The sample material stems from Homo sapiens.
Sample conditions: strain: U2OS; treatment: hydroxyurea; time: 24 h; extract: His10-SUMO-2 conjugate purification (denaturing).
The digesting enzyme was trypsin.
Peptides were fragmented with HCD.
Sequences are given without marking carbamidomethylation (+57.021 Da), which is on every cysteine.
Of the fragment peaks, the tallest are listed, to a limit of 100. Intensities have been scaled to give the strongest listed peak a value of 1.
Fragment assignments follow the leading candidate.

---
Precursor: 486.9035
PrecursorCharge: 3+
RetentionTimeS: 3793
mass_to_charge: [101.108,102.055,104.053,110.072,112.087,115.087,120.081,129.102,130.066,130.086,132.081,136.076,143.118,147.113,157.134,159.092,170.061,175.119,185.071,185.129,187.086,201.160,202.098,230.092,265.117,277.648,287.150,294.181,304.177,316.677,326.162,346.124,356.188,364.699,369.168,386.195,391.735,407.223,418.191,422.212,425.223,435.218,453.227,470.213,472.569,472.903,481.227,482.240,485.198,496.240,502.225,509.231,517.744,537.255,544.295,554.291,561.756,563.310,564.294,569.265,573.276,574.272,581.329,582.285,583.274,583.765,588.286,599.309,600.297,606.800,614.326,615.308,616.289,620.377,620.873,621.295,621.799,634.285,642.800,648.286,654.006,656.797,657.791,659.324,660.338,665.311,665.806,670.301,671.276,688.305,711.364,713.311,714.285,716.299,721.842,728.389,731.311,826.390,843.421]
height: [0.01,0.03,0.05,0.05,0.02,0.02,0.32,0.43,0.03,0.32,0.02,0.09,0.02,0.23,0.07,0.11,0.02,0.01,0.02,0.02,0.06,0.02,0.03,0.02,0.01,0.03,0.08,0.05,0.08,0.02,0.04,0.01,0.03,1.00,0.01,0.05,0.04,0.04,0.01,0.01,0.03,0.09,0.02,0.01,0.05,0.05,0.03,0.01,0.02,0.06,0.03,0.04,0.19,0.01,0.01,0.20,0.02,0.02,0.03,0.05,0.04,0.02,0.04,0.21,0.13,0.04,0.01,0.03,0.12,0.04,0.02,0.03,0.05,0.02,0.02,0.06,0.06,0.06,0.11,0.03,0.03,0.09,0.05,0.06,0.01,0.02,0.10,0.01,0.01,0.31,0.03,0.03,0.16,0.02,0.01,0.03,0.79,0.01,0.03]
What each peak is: {"y1 +K": 147.113, "y2 +F": 294.181, "y3 +M": 425.223, "y4 +R": 581.329, "y5 +F": 728.389, "y5(2+)": 364.699, "y6 +D": 843.421, "y6(2+)": 422.212, "y8(2+) +TE": 537.255, "y9(2+) +R": 615.308, "b1 +(carb)-W": 230.092, "b2 +R": 386.195, "b4 +TE": 616.289, "b5 +D": 731.311, "b7(2+) +FR": 517.744, "b8(2+) +M": 583.274, "b9(2+) +F": 656.797, "y1-H2O": 129.102, "y1-NH3": 130.086, "y4-H2O": 563.310, "y4-NH3": 564.294, "y5-NH3": 711.364, "y5-NH3(2+)": 356.188, "y6-NH3": 826.390, "y9-NH3(2+)": 606.800, "b2-NH3": 369.168, "b3-NH3": 470.213, "b5-H2O": 713.311, "b5-NH3": 714.285, "b7-NH3(2+)": 509.231, "b9-NH3(2+)": 648.286, "a1": 202.098, "a4": 588.286, "parent-NH3(3+)": 481.227, "internal-FR": 304.177, "internal-TED": 346.124, "internal-FRM": 435.218, "internal-RTED": 502.225, "internal-FRMF": 582.285, "immonium K": 101.108, "immonium E": 102.055, "immonium M": 104.053, "immonium R-NH3": 112.087, "immonium F": 120.081, "immonium W": 159.092}
Peptide: (carb)-WRTEDFRMFK (prob. 0.99)
PTMs: carbamylation on the N-terminus
Chemical formula: C66H95N19O17S
Mass error: +0.9 ppm
Cleavages seen: 8 of 9
Protein: U2 snRNP-associated SURP motif-containing protein (U2SURP, O15042)
Observed mass: 1457.689 Da